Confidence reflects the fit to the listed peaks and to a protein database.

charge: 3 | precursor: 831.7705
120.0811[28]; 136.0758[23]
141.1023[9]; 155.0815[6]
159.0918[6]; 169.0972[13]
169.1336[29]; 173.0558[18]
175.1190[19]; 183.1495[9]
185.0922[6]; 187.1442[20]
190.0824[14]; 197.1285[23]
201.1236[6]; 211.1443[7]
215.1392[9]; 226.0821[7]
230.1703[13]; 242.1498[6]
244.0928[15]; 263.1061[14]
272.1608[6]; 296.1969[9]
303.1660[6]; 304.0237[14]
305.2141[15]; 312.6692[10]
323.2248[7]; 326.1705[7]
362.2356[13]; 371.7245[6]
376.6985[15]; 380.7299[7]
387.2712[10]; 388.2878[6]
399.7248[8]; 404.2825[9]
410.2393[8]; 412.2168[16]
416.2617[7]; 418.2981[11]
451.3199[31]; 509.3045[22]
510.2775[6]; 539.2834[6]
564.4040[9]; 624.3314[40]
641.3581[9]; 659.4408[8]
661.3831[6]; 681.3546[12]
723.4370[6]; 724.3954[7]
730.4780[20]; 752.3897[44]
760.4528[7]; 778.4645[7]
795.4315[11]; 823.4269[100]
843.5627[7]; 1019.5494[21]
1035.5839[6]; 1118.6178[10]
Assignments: y2 = 190.0824; y3 = 303.1660; b1 = 362.2356; b2 = 509.3045; b3 = 624.3314; b4 = 752.3897; b5 = 823.4269; b7 = 1019.5494; b8 = 1118.6178; y2-17 = 173.0558; a4 = 724.3954; a5 = 795.4315; GAI internal = 242.1498; TLG internal = 272.1608; PVV internal = 296.1969; PVVN internal = 410.2393; PVVNE internal = 539.2834; immonium F = 120.0811; tag ion = 305.2141
First choice: [TMTpro]-GFDQAPVVNESGAILGMVTLGN
Reliability: probable
Other possibilities: none
Modifications: a TMTpro tag on the N-terminus
Molecular formula: C103[13C]7H178N26[15N]2O35S
Monoisotopic mass: 2492.2906 Da
Mass error: -0.4 ppm
Matched intensity: 43%
Taxon: Rattus norvegicus
Neutral mass: 2492.290 Da

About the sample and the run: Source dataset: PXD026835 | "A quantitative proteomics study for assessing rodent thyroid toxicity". Organism of origin: Rattus norvegicus. Conditions of this sample: strain: Wistar (RjHan:WI), male; material: liver; fraction: 1. Proteins were cut into peptides with trypsin. The measurements used Q Exactive HF as the mass spectrometer and HCD for fragmentation.